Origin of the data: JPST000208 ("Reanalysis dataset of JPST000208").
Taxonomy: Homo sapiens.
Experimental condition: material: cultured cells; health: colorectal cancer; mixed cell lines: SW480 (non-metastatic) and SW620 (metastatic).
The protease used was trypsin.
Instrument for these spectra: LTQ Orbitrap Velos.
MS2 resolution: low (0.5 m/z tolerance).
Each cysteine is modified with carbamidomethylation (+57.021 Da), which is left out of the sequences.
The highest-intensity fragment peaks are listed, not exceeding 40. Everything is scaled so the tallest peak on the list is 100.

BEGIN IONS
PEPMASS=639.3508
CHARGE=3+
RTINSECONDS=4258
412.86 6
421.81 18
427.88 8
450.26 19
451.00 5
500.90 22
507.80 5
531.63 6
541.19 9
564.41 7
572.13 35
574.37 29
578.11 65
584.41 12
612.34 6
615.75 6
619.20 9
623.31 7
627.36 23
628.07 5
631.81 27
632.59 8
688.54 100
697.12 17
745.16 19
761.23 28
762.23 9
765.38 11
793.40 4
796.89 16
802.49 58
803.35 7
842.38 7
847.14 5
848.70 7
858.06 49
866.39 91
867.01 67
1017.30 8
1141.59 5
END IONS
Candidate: ALQDLLDFTGPPTFPKR, firm
Calculated monoisotopic mass: 1915.0203 Da; Error: +5.3 ppm; Intensity explained: 58%; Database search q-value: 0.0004; Protein match: MAP7 domain-containing protein 2 (MAP7D2, Q96T17); Protein's organism: Homo sapiens; Measured neutral mass: 1915.031 Da; Stretches of unproven order: P12-R17
Ion assignments: y6 (745.16); y7 +P (842.38); y8^2 +G (450.26); y9^2 +T (500.90); y10^2 +F (574.37); y11^2 +D (631.81); y12^2 +L (688.54); y14^2 +DL (802.49); y15^2 +Q (866.39); y15^3 (578.11); y16^3 +L (615.75); b4 (427.88); b5 +L (541.19); b9 (1017.30); y14-H2O^2 (793.40); y7^2 or y11^3 (421.81)